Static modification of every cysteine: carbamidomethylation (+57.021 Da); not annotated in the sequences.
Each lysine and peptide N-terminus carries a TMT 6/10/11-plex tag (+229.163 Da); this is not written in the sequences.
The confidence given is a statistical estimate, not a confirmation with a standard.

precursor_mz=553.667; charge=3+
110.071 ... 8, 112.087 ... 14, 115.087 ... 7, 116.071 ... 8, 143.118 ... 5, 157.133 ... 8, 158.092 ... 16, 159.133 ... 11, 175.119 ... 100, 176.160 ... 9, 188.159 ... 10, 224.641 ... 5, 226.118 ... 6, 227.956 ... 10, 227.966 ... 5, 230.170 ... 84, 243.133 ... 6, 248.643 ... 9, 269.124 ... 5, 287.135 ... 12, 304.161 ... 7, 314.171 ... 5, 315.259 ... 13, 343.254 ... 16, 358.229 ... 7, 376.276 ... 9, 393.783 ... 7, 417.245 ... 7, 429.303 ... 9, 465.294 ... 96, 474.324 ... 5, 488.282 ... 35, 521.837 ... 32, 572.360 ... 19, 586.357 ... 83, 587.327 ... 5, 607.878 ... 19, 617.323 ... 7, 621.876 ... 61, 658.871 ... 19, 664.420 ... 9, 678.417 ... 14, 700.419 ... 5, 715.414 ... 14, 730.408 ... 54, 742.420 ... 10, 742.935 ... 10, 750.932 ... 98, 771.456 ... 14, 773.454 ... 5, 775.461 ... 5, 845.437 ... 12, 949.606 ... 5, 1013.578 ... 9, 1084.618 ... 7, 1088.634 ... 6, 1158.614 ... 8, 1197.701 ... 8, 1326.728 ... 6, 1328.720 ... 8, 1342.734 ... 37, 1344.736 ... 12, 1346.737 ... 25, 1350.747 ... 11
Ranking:
1. LNKDIEALER (prob. 99%)
Modifications: only the fixed ones
Molecular formula: C67[13C]8H129N17[15N]2O22
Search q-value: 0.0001
Precursor neutral mass: 1657.979 Da
Order not fixed by the main ion series: N2-K3
Interpreted peaks: 175.119 = y1, 465.294 = b4++, 230.170 = intact tag, 586.357 = b6++, 621.876 = b7++, 730.408 = y6, 488.282 = y4, 521.837 = b5++, 658.871 = y9++, 343.254 = b1, 158.092 = y1-NH3, 678.417 = b8++, 715.414 = int. KDIE, 112.087 = imm. R-NH3, 315.259 = a1, 845.437 = y7, 287.135 = y2-NH3, 742.935 = b9++, 429.303 = a2, 617.323 = y5, 304.161 = y2, 417.245 = y3, 243.133 = int. IE, 314.171 = int. IEA, 700.419 = int. NKDI

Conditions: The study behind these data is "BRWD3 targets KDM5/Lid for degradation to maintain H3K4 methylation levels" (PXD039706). Organism(s): Drosophila melanogaster. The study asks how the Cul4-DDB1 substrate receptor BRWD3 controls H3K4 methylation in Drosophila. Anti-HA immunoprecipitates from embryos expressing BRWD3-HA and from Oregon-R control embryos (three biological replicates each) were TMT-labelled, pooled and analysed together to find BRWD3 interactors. Experimental condition: material: embryos; time: 18-24 h after egg laying; extract: anti-HA immunoprecipitation; mixed conditions: BRWD3-HA IP and Oregon-R control IP, 3 replicates each. The proteins were cleaved with trypsin. Note that the data were acquired on Orbitrap Fusion with HCD fragmentation.